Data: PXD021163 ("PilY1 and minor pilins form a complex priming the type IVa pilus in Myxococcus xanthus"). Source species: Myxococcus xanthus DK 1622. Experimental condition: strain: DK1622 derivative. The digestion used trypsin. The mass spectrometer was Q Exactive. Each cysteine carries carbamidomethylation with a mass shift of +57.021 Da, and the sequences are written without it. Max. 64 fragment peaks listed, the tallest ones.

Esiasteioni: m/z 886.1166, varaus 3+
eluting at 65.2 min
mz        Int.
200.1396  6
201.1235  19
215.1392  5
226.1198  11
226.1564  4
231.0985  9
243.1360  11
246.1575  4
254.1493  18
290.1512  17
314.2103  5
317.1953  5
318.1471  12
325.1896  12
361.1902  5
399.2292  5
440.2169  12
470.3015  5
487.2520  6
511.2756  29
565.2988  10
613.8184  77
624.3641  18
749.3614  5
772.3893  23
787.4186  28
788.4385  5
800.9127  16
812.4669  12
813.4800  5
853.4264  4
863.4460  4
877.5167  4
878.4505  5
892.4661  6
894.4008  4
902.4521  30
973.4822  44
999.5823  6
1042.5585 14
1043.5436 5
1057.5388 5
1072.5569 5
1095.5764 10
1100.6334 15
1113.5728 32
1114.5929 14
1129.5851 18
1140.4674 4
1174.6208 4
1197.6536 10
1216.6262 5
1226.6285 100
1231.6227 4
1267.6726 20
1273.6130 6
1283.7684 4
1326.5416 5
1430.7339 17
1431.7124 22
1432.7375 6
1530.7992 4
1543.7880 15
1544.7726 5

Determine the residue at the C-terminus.
The residue is arginine (R).

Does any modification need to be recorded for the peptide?
None.

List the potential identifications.
AKLEELQTEAPGYPGVADYLGHAAR (near certain, 99%)

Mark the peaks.
200.1396 (b2) | 215.1392 (int(LE-28)) | 226.1198 (int(APG)) | 231.0985 (int(TE)) | 243.1360 (int(LE)) | 246.1575 (y2) | 254.1493 (int(PGV)) | 317.1953 (y3) | 318.1471 (int(PGY)) | 325.1896 (int(PGVA)) | 440.2169 (int(PGVAD)) | 487.2520 (y9^2) | 511.2756 (y5) | 565.2988 (y11^2) | 613.8184 (y12^2) | 624.3641 (y6) | 772.3893 (y15^2) | 787.4186 (y7) | 812.4669 (b7) | 902.4521 (y8) | 973.4822 (y9) | 1042.5585 (b9) | 1043.5436 (y20^2) | 1072.5569 (y10) | 1095.5764 (b10-18) | 1113.5728 (b10) | 1129.5851 (y11) | 1226.6285 (y12) | 1267.6726 (b12) | 1430.7339 (b13) | 1543.7880 (y15)

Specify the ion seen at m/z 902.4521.
m/z 902.4521 = y8; the last 8 residues (DYLGHAAR), charge 1+.

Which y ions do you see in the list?
y2, y3, y5, y6, y7, y8, y9, y10, y11, y12, y15 and y20.

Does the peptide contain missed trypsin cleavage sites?
Yes; the enzyme missed 1, after K2.

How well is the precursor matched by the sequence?
From the calculated m/z, 886.1170, an error of -0.5 ppm follows.